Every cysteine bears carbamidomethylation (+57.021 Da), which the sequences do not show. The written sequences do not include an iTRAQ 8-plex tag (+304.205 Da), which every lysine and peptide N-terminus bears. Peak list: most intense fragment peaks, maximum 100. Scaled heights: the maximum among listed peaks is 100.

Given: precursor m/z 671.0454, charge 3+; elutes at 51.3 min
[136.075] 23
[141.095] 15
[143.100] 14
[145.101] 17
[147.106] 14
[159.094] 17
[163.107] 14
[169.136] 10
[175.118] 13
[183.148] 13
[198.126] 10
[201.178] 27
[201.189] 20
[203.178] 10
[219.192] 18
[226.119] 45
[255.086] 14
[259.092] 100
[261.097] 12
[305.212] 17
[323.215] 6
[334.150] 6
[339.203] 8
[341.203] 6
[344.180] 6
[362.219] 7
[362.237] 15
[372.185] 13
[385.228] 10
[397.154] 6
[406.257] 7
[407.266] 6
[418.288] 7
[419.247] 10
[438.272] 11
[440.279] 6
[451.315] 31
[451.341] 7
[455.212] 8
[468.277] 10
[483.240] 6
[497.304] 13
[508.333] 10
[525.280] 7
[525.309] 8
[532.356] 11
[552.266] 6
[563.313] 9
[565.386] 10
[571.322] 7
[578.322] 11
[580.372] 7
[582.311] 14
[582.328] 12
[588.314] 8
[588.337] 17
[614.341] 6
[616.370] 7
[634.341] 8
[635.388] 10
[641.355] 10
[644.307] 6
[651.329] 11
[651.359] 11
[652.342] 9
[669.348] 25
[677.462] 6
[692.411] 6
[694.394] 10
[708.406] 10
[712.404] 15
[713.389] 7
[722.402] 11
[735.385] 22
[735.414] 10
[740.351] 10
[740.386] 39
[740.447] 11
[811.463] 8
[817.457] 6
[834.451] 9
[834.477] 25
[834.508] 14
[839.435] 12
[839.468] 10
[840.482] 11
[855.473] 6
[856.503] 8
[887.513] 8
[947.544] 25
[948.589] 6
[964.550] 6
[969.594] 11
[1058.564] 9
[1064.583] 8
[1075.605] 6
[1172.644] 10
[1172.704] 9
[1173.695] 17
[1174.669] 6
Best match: GYGSAVPQIVFWNLR, confident
Monoisotopic mass: 2010.0994 Da
Mass error: +7.4 ppm
Bond coverage: 11 of 14
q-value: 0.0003
Observed mass: 2010.114 Da
Ions assigned: 175.118 y1+, 588.314 y4+, 735.385 y5+, 834.451 y6+, 947.544 y7+, 1075.605 y8+, 1172.644 y9+, 362.237 b1+, 582.311 b3+, 669.348 b4+, 740.386 b5+, 839.468 b6+, 1064.583 b8+, 1058.564 y8-NH3+, 578.322 y9-NH3++, 651.329 b4-H2O+, 497.304 a2+, 641.355 a4+, 811.463 a6+, 339.203 internal-PQI, 438.272 internal-VPQI, 136.075 Imm-Y, 159.094 Imm-W, 305.212 intact tag

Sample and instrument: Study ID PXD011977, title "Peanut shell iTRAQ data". Organism(s): Arachis hypogaea. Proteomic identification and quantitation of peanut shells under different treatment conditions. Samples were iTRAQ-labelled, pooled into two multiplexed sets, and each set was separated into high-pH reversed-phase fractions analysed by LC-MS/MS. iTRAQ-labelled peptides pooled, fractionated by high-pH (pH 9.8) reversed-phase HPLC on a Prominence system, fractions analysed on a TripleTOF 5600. Sample conditions: run type: fraction series; material: shell; extract: high-pH reversed-phase peptide fraction; itraq channels: mixed treatment conditions. Digested with trypsin. What were the spectra measured on? TripleTOF 5600.